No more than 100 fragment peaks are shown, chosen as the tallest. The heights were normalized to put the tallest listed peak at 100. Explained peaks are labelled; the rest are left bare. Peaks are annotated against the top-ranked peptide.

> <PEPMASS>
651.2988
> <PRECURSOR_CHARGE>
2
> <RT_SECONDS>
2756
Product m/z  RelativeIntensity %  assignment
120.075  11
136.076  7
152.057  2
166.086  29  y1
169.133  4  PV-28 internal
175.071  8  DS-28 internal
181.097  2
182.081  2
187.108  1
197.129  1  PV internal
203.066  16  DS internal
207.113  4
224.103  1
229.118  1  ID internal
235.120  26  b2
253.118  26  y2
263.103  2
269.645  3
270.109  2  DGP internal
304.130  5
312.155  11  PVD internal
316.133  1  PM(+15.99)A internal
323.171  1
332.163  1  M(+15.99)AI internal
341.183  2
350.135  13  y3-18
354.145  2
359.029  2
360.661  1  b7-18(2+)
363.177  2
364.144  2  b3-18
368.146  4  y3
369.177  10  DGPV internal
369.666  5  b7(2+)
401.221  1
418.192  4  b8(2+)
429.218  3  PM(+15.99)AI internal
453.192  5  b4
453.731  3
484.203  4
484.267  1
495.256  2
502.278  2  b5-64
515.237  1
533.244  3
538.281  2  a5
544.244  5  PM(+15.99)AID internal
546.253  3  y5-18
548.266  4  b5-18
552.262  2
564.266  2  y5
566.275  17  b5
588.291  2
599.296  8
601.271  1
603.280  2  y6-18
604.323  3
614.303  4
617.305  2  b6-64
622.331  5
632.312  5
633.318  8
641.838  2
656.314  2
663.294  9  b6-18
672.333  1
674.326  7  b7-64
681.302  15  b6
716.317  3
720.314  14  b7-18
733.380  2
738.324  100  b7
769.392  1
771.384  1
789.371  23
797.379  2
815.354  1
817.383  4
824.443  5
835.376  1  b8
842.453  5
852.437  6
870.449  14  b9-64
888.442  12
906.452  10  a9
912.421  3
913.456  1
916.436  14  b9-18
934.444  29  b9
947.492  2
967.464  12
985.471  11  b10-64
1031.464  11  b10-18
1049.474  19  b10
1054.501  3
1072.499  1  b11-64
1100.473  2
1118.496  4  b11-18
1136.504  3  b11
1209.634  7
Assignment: HPM(+15.99)AIDGPVDSF
Confidence in the match: 0.99
PTMs: oxidation on M3
Formula: C57H84N14O19S
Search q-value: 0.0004
Source protein: Cleavage and polyadenylation specificity factor subunit 1 (CPSF1, Q10570)
Location: 964-975
Stretches of unproven order: H1-P2, M3-A4

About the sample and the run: The sample comes from Homo sapiens. Recorded for this sample: strain: C1R.B*35:01; material: B-lymphoblastoid cells; genotype: transfected with HLA-B*35:01; treatment: uninfected; extract: HLA class I peptides immunopurified with W6/32 antibody; fraction: pool 2. The peptides under study were measured in the absence of a protease digestion step. Mass spectrometer used: Q Exactive.